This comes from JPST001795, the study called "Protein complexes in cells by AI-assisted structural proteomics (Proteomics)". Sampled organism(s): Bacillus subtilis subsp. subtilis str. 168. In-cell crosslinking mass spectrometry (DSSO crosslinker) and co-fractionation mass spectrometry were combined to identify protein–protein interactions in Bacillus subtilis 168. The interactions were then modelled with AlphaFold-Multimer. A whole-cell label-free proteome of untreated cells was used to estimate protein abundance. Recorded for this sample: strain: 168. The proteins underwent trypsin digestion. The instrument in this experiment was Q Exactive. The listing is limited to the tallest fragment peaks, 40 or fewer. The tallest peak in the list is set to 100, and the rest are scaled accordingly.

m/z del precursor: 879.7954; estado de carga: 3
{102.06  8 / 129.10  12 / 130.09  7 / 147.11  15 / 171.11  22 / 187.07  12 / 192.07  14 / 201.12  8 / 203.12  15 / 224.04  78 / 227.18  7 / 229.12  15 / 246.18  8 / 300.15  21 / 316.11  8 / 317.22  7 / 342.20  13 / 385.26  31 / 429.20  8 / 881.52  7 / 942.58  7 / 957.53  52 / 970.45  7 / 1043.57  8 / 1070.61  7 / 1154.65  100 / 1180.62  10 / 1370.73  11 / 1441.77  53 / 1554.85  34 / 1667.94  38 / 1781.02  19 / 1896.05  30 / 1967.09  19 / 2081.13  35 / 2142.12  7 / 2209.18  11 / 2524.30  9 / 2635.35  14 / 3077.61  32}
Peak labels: [(147.11, "y1 +K"), (246.18, "y2 +V"), (317.22, "y3 +A"), (942.58, "y9"), (1154.65, "y11 +PD"), (1370.73, "y13 +TD"), (1441.77, "y14 +A"), (1554.85, "y15 +I"), (1667.94, "y16 +L"), (1781.02, "y17 +I"), (1896.05, "y18 +D"), (1967.09, "y19 +A"), (2081.13, "y20 +N"), (2209.18, "y21 +Q"), (2524.30, "y24 +GEE"), (171.11, "b2 +LG"), (300.15, "b3 +E"), (429.20, "b4 +E"), (970.45, "b9"), (129.10, "y1-H2O"), (130.09, "y1-NH3"), (187.07, "internal-GE"), (201.12, "internal-DI-CO"), (227.18, "internal-IL"), (229.12, "internal-DI"), (316.11, "internal-GEE"), (342.20, "internal-DIL"), (102.06, "Imm-E")]
Putative peptide: LGEEQNADILIATDPDADRLGIAVK, 99%
Mods: none | Elemental formula: C113H189N31O41 | Calculated monoisotopic mass: 2636.3657 Da | Precursor mass error: -0.5 ppm | Explained intensity: 67% | Organism: Bacillus subtilis | Precursor neutral mass: 2636.364 Da | Order not fixed by the main ion series: T13-D14, P15-D16, A17-I22